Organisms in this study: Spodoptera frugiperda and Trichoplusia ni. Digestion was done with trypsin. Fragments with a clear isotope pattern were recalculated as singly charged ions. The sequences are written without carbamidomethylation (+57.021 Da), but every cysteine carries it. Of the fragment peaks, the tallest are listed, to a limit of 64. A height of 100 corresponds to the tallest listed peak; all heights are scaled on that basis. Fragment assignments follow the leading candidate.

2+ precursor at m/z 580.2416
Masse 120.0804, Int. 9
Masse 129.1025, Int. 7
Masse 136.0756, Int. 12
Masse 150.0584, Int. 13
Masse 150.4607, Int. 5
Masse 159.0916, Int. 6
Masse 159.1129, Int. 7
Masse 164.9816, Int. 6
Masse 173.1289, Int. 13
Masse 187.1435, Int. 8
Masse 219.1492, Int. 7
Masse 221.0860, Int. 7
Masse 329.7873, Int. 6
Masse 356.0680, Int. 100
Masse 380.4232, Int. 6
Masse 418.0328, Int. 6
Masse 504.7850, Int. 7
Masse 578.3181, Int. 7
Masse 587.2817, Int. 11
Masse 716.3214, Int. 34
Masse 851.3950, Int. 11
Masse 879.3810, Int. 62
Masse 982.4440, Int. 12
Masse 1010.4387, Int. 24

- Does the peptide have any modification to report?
  None.

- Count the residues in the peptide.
  9 amino acid residues.

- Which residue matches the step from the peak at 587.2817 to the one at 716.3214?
  The spacing of 129.0397 matches glutamate (E), whose residue mass is 129.0426.

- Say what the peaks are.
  {"136.0756": "immonium Y", "150.0584": "y1", "587.2817": "b5", "716.3214": "b6", "851.3950": "a7", "879.3810": "b7", "1010.4387": "b8"}

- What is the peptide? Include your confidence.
  - DRLSDEYMM, 0.98

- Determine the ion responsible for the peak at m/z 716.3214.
  What appears at m/z 716.3214 is b6, namely the first 6 residues (DRLSDE), charge 1+.

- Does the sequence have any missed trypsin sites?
  1 skipped, after R2.

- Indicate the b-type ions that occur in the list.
  b5, b6, b7 and b8.

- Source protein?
  Syntaxin-7 (LOC113505867, A0A7E5WVJ2, Trichoplusia ni), residues 95 to 103.